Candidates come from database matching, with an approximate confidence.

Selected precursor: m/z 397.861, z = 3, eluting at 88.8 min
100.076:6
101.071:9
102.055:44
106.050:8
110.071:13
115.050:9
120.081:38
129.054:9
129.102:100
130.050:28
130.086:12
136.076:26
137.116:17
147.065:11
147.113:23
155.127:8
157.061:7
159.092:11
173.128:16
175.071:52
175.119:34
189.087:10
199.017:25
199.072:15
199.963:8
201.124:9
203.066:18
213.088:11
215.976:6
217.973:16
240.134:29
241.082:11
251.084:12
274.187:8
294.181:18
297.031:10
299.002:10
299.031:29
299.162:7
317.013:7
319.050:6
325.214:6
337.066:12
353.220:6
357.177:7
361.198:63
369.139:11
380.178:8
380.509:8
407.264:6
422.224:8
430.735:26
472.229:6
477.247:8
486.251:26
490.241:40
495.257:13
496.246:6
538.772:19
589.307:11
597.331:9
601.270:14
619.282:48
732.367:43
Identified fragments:
ion	m/z
y1	175.119
y2	361.198
y3	490.241
y4	619.282
y5	732.367
y6++	430.735
y7++	495.257
y8++	538.772
b2	203.066
y3-H2O	472.229
y4-H2O	601.270
y6-NH3++	422.224
y7-H2O++	486.251
a2	175.071
immonium E	102.055
immonium W	159.092
Candidate sequences:
1) DSEKIEEWR, 99%
Modified residues: none
Share of listed intensity explained: 40%
Bonds covered: 8 of 8
Neutral mass: 1190.561 Da
Residues whose order the peaks leave open: none

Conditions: Taxon: Homo sapiens. Recorded for this sample: material: breast tumour tissue (FFPE) spiked with super-SILAC mix. The digest was prepared with trypsin. The fragments were produced by HCD.